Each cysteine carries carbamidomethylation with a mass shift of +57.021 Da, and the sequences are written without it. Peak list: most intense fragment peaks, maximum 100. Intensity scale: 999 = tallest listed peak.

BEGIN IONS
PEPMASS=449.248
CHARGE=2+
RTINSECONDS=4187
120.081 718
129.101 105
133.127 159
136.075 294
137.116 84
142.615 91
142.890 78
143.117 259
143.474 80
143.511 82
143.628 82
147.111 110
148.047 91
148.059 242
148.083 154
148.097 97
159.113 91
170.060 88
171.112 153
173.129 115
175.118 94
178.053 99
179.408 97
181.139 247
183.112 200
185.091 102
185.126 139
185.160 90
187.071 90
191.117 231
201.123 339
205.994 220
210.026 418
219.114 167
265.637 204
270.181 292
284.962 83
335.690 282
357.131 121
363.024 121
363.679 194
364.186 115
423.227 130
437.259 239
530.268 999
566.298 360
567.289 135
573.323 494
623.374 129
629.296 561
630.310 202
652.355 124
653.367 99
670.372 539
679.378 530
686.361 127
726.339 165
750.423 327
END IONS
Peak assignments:
  181.139 y1 +R(+6.02)
  437.259 y3 +QQ
  566.298 y4 +E
  679.378 y5 +L
  750.423 y6 +A
  219.114 b2 +FA
  191.117 a2
  120.081 F immonium
Proposed peptide: FALEQQR(+6.02), probability 0.99
Mods: a heavy SILAC label on R7 | Taxon: Homo sapiens | Residues whose order the peaks leave open: none

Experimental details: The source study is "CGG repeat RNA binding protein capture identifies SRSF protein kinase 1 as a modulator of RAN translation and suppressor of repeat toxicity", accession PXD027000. The biological material was derived from Homo sapiens. Recorded for this sample: strain: HEK293T; material: cells; extract: FLAG pull-down of PP7-tagged RNA. For digestion, trypsin was used. MS/MS on Orbitrap Fusion, fragmentation by HCD.